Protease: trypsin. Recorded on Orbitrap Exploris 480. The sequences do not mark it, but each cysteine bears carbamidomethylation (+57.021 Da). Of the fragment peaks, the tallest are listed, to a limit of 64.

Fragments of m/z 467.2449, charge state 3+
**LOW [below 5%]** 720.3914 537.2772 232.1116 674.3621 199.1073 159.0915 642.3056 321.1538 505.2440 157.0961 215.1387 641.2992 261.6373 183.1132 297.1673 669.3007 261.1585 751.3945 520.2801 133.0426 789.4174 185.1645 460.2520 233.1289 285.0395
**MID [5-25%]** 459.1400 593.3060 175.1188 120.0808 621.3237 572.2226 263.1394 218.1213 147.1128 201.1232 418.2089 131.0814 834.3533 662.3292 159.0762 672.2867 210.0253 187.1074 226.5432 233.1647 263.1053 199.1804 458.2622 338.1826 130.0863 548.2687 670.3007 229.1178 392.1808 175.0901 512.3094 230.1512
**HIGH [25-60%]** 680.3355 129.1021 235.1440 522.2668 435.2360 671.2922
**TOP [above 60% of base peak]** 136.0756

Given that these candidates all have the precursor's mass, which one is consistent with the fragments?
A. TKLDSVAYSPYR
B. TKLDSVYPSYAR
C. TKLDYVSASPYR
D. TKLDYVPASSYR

TKLDYVSASPYR, labeled C.

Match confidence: very strong
Assignments: SA-CO internal at 131.0814 | imm(Y) at 136.0756 | SA internal at 159.0762 | y(1) at 175.1188 | VS internal at 187.1074 | LD-CO internal at 201.1232 | y(3)(2+) at 218.1213 | LD internal at 229.1178 | b(2) at 230.1512 | YV-CO internal at 235.1440 | y(4)(2+) at 261.6373 | YV internal at 263.1394 | y(2)-NH3 at 321.1538 | y(2) at 338.1826 | LDY internal at 392.1808 | y(3)-NH3 at 418.2089 | y(3) at 435.2360 | b(4) at 458.2622 | y(4)-NH3 at 505.2440 | KLDY internal at 520.2801 | y(4) at 522.2668 | y(5) at 593.3060 | b(5) at 621.3237 | y(6)-H2O at 662.3292 | y(6) at 680.3355 | b(6) at 720.3914 | b(7)-H2O at 789.4174